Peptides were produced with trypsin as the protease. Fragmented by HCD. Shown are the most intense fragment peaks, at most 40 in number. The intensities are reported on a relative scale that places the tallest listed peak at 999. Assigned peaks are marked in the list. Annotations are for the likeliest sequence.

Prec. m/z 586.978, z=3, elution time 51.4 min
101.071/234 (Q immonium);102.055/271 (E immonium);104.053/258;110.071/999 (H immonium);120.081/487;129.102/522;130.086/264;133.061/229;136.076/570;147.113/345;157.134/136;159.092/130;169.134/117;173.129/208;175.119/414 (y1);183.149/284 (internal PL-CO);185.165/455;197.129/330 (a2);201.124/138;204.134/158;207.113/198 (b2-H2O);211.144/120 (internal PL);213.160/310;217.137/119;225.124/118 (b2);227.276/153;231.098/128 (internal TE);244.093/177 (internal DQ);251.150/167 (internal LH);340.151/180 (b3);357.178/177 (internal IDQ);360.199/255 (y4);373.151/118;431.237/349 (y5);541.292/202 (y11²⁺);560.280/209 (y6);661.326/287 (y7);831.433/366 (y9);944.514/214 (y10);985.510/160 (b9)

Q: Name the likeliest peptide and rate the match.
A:
* [Gln->pyro-Glu]-QIDQPLHLGITEAGGAR (confidence 99%)

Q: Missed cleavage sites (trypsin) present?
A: It has none.

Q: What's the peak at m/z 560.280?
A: m/z 560.280 is due to y6, that is, the last 6 residues (EAGGAR), charge 1+.

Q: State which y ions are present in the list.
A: y1, y4, y5, y6, y7, y9, y10 and y11.